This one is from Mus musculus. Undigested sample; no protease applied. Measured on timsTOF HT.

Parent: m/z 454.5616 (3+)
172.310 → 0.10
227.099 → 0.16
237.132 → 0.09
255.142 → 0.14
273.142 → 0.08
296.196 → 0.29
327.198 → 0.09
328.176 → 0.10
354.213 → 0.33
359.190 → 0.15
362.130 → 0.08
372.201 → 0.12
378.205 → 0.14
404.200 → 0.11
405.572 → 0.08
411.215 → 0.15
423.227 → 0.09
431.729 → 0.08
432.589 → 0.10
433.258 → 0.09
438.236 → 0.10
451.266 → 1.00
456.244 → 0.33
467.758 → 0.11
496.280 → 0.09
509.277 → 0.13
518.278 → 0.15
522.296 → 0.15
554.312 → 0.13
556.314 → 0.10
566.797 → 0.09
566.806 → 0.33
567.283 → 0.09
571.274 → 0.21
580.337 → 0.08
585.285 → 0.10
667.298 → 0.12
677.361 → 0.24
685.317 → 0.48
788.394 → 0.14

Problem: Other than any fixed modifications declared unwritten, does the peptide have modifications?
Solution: No, nothing to report.

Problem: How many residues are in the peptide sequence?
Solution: A total of 13 residues.

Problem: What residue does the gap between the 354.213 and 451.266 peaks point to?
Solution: A residue mass of 97.053, that of proline (P), matches the observed gap of 97.053.

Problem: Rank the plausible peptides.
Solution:
* GGDPTKEPEPVVH	99%

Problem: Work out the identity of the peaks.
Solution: 255.142 = y2 +VH; 354.213 = y3 +V; 451.266 = y4 +P; 677.361 = y6 +PE; 467.758 = y8^2 +KE; 518.278 = y9^2 +T; 566.806 = y10^2 +P; 378.205 = y10^3; 685.317 = b7; 237.132 = y2-H2O; 433.258 = y4-H2O; 788.394 = y7-H2O; 509.277 = y9-H2O^2; 667.298 = b7-H2O; 296.196 = internal-PVV; 359.190 = internal-TKE; 423.227 = internal-PEPV; 456.244 = internal-PTKE; 522.296 = internal-PEPVV